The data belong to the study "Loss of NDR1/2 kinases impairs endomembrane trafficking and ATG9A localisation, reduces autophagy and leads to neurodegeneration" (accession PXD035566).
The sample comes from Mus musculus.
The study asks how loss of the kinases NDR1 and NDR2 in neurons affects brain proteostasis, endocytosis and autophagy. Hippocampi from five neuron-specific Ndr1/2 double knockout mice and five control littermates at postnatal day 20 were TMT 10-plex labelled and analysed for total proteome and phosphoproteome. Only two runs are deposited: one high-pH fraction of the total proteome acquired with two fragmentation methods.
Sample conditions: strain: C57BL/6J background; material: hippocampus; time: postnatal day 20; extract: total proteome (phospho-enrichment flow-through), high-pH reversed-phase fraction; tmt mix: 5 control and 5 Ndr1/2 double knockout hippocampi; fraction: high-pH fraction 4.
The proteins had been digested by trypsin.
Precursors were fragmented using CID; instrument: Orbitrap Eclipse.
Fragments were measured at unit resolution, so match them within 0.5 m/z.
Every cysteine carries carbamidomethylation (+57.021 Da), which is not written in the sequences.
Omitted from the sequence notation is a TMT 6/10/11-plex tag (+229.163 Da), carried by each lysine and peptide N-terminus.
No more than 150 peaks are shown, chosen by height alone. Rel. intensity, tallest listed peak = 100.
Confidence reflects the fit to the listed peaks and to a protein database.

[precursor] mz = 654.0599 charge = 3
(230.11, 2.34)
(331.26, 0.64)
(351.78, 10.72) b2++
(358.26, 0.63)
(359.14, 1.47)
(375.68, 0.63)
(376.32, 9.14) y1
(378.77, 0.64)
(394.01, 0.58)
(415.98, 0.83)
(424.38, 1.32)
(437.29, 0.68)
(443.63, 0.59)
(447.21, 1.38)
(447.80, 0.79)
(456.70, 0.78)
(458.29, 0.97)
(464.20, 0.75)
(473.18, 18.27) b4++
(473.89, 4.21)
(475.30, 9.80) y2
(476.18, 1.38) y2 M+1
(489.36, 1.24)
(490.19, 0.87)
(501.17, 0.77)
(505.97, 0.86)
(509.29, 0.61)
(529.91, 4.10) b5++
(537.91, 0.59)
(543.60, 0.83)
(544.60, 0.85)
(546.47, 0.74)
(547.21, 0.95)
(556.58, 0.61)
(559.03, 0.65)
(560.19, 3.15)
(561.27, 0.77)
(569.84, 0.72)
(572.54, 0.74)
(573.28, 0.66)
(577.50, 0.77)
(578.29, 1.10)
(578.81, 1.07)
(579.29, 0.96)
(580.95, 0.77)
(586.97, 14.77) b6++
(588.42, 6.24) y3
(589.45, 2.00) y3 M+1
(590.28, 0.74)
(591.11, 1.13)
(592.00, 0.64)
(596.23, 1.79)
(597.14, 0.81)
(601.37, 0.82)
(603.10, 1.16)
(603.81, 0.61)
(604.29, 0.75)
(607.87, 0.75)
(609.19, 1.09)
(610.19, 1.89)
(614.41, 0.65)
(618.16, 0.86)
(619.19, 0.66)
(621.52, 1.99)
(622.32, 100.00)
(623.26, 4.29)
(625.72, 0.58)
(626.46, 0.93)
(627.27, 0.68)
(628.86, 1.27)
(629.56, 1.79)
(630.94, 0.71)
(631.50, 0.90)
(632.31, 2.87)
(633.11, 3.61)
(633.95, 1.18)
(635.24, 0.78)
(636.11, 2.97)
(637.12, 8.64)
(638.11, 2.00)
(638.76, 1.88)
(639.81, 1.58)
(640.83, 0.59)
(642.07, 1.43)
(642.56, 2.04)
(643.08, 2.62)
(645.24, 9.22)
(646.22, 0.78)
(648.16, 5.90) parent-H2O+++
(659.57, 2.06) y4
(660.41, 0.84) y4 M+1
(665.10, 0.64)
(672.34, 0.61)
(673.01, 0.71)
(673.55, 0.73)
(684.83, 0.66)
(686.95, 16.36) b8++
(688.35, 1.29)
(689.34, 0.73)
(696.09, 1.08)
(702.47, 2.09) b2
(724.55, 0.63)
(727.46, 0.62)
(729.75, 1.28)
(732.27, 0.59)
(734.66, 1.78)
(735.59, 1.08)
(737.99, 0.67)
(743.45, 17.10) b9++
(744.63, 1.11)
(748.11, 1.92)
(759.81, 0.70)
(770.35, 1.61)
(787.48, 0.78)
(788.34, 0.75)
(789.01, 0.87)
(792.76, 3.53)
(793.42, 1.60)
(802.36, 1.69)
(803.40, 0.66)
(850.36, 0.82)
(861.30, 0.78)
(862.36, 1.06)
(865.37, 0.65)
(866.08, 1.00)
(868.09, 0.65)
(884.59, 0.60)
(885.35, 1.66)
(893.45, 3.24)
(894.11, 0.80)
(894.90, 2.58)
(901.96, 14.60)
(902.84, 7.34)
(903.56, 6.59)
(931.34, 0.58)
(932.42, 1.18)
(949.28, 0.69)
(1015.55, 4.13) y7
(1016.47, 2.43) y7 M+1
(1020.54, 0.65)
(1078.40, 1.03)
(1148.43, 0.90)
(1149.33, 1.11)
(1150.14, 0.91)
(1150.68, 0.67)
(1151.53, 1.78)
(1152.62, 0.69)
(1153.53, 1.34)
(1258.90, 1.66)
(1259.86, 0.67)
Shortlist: {"KDQDLNEALVK": 0.99}
Modifications: only the fixed ones; Explained intensity: 30%; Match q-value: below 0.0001; Protein: Myosin phosphatase Rho-interacting protein (Mprip, Q5SWZ5); Organism: Mus musculus; Precursor neutral mass: 1959.158 Da